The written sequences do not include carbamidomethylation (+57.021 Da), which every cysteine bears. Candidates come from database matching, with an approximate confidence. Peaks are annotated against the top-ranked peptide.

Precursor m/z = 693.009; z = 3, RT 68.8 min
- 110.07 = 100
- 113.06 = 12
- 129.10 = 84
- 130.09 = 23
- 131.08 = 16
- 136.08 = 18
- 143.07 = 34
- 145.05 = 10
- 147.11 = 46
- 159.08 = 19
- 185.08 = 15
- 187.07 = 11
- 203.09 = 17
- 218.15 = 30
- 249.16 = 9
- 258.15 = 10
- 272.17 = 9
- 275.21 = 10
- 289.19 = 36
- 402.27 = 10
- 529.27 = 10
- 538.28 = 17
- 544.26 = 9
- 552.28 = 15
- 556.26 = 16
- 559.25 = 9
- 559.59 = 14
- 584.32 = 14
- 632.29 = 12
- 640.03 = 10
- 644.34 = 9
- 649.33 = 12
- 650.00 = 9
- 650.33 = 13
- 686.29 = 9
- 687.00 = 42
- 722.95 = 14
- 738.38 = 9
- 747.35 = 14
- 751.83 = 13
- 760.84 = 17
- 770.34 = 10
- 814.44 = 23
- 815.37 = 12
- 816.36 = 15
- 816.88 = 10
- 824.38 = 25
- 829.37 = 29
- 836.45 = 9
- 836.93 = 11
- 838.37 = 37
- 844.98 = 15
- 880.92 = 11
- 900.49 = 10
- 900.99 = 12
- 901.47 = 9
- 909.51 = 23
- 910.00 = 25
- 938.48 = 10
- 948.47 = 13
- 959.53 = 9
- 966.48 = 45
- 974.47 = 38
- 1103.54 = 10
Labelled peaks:
- H immonium, 110.07
- y1-H2O, 129.10
- y1-NH3, 130.09
- y1, 147.11
- a2, 159.08
- b2, 187.07
- y2, 218.15
- y3, 289.19
- y4, 402.27
- b10^2+, 552.28
- y10^2+, 556.26
- b5, 584.32
- b11^2+, 632.29
- p-H2O^3+, 687.00
- b7, 738.38
- y14^2+, 747.35
- b14-H2O^2+, 760.84
- y8, 814.44
- b15-H2O^2+, 829.37
- b15^2+, 838.37
- y16-NH3^2+, 880.92
- a9, 938.48
- b9-H2O, 948.47
- b9, 966.48
- y9, 974.47
- b10, 1103.54
Peptide matches:
1) EGIQRPGPMHCSSTHIAAK - very strong
Modifications: only the fixed ones; Backbone bonds with an ion: 10 of 18; Source protein: Nuclear pore membrane glycoprotein 210-like (NUP210L, Q5VU65); Residues: 606-624; Protein's organism: Homo sapiens; Observed mass: 2076.005 Da; Order not fixed by the main ion series: E1-G2, I3-R5, P6-G7, P8-M9, S12-H15

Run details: Organism of origin: Homo sapiens. Sample details: material: ejaculated spermatozoa. The peptides come from proteins digested with trypsin. MS2 fragmentation method: HCD.